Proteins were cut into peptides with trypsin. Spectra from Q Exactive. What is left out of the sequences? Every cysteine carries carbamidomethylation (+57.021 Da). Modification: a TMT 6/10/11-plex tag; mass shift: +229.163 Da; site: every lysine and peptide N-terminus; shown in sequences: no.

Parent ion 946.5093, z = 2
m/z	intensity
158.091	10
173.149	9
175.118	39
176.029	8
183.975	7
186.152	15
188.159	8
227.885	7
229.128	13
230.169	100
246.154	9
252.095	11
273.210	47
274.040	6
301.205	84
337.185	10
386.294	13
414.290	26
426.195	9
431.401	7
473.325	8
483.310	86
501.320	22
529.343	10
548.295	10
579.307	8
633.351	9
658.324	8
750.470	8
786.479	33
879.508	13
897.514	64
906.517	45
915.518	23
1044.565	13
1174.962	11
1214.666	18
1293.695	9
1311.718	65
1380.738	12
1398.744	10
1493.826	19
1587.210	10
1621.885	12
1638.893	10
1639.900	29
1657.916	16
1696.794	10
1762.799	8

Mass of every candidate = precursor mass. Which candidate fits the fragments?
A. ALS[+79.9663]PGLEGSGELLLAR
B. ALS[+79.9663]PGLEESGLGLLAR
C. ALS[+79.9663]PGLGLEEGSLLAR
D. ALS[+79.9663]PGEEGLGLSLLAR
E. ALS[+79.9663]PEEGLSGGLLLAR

ALS[+79.9663]PGLEESGLGLLAR, candidate B. Count of matched b and y ions: 8 for A, 10 for B, 7 for C, 6 for D and 7 for E.

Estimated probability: 99%
Peaks accounted for: 158.091 is y1-NH3, 175.118 is y1, 229.128 is y2-NH3, 230.169 is whole tag, 246.154 is y2, 273.210 is a1, 301.205 is b1, 386.294 is a2, 414.290 is b2, 483.310 is b3-H3PO4, 529.343 is y5, 750.470 is b6-H3PO4, 786.479 is y8, 879.508 is b7-H3PO4, 897.514 is prec-H3PO4^2+, 915.518 is y9, 1044.565 is y10, 1214.666 is y12, 1311.718 is y13, 1380.738 is y14-H3PO4, 1493.826 is y15-H3PO4